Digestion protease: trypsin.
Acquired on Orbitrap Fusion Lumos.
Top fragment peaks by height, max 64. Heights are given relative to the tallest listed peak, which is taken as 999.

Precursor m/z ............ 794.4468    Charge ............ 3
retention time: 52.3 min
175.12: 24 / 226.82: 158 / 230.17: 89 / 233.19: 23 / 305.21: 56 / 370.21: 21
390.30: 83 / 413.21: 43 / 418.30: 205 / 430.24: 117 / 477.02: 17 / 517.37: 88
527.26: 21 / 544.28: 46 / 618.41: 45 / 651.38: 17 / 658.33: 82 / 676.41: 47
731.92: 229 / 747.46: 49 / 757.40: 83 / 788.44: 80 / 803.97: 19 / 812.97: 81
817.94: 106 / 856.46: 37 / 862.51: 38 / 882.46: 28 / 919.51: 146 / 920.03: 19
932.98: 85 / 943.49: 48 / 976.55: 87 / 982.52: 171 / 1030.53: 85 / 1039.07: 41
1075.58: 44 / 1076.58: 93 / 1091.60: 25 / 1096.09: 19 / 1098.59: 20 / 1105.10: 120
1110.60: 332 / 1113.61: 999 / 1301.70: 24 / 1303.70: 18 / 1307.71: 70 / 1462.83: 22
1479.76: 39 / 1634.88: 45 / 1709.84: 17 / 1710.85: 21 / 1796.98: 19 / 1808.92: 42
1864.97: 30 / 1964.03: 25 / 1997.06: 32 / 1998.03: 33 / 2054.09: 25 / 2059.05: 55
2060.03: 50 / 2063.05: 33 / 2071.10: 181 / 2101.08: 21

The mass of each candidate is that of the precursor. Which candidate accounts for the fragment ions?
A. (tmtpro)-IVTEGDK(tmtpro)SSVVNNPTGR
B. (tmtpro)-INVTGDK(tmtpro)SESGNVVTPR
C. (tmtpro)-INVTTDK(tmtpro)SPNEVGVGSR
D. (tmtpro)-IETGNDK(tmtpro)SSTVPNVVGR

Option A. The b and y ions that match come to 26 for A, 4 for B, 4 for C and 6 for D.

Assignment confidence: near certain, 99%
Annotated peaks:
175.12,y1+
305.21,whole tag
390.30,a1+
413.21,y4-NH3+
418.30,b1+
430.24,y4+
517.37,b2+
527.26,y5-NH3+
544.28,y5+
618.41,b3+
658.33,y6+
676.41,b7++
731.92,y11++
747.46,b4+
757.40,y7+
788.44,p-H2O+++
803.97,b10-H2O++
812.97,b10++
817.94,y13++
856.46,y8+
862.51,b11++
882.46,y14++
919.51,b6+
932.98,y15++
943.49,y9+
976.55,b13++
982.52,y16++
1030.53,y10+
1462.83,y11+
1634.88,y13+
1864.97,y15+
1964.03,y16+